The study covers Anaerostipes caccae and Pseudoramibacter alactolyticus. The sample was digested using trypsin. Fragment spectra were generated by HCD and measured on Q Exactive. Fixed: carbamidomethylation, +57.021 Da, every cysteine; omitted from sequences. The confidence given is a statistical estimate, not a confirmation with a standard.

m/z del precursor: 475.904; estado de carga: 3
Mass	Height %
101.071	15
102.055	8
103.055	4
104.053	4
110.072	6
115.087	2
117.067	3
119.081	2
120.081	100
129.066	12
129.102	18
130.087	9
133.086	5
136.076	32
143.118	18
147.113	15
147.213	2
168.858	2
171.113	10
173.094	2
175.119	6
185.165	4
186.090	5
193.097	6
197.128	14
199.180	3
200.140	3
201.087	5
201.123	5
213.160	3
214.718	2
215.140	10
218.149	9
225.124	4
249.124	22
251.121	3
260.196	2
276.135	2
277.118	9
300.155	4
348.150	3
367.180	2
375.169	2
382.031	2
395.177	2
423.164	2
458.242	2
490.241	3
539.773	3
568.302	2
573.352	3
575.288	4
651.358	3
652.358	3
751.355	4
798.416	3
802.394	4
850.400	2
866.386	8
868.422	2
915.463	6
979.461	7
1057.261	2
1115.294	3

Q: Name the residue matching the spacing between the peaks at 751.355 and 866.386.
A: Delta = 115.031; match: aspartate (D) (residue mass 115.027).

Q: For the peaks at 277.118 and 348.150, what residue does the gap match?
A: A difference of 71.032 is observed; it matches alanine (A), residue mass 71.037.

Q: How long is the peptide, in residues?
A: Number of residues: 12.

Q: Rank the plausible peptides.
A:
1. FEAVLDEM(+15.99)KEAK | 99%

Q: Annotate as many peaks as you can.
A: 147.113: y1; 218.149: y2; 751.355: y6; 866.386: y7; 979.461: y8; 490.241: y8++; 539.773: y9++; 575.288: y10++; 277.118: b2; 348.150: b3; 129.102: y1-H2O; 130.087: y1-NH3; 201.123: y2-NH3; 367.180: y6-H2O++; 802.394: y7-CH4SO; 458.242: y8-CH4SO++; 249.124: a2; 143.118: int. AV-CO; 171.113: int. AV; 185.165: int. VL-CO; 201.087: int. EA; 213.160: int. VL; 276.135: int. M(+15.99)K; 300.155: int. EAV; 102.055: immonium E; 104.053: immonium M; 120.081: immonium F

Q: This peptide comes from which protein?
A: Pyruvate, phosphate dikinase (ppdK, B0MAG9, Anaerostipes caccae), residues 153 to 164.

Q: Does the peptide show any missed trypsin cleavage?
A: 1; cleavage was missed after K9.